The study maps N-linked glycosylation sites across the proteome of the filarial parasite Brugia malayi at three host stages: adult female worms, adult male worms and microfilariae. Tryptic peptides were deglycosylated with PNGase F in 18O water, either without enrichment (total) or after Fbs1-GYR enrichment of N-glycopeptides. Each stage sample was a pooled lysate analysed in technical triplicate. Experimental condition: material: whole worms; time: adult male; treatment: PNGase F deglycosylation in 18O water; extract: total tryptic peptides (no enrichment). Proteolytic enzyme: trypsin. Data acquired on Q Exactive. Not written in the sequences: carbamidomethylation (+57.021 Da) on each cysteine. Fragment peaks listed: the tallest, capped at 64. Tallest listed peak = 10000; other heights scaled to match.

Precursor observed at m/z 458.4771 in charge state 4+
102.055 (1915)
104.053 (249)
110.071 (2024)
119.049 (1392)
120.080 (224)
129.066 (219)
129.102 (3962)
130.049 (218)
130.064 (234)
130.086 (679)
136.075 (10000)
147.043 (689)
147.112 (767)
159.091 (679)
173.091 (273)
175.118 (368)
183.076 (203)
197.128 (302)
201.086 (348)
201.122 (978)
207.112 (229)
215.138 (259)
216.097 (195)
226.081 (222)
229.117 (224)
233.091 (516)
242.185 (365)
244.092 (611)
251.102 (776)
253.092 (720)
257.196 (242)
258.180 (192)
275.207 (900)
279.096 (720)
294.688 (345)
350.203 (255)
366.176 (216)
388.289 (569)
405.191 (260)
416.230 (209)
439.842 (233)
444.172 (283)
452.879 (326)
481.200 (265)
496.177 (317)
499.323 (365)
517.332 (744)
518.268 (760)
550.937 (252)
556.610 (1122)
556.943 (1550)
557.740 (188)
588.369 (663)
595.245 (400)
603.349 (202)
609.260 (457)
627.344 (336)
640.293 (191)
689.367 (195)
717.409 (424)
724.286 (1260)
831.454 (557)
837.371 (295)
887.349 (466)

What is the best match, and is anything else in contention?
YDLDHNEINEAEIKK
Assignment confidence: 99%

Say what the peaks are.
102.055: E immonium, 110.071: H immonium, 129.102: y1-H2O+, 130.086: y1-NH3+, 136.075: Y immonium, 147.112: y1+, 173.091: EA-CO internal, 183.076: EA-H2O internal, 201.086: EA internal, 201.122: DL-CO internal, 216.097: NE-CO internal, 226.081: NE-H2O internal, 229.117: DL internal, 242.185: IK internal, 244.092: NE internal, 251.102: a2+, 253.092: DH internal, 257.196: y2-H2O+, 258.180: y2-NH3+, 275.207: y2+, 279.096: b2+, 294.688: y5++, 350.203: y6-H2O++, 366.176: LDH internal, 388.289: y3+, 416.230: y7++, 444.172: NEAE internal, 481.200: DLDH internal, 496.177: DHNE internal, 499.323: y4-H2O+, 517.332: y4+, 518.268: y13+++, 556.610: y14+++, 556.943: y14+++ 13C, 557.740: b9++, 588.369: y5+, 717.409: y6+, 831.454: y7+, 887.349: b7+

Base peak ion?
mz=136.075; ion=Y immonium; description=the immonium ion of tyrosine

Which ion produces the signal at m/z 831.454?
That peak, m/z 831.454, is y7+: the last 7 residues (NEAEIKK), charge 1+.

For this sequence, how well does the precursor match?
We calculate m/z 458.4772, so the error is -0.1 ppm.

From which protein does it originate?
Bm5950, isoform a (Bm5950, A0A0J9XPZ5), residues 102 to 116.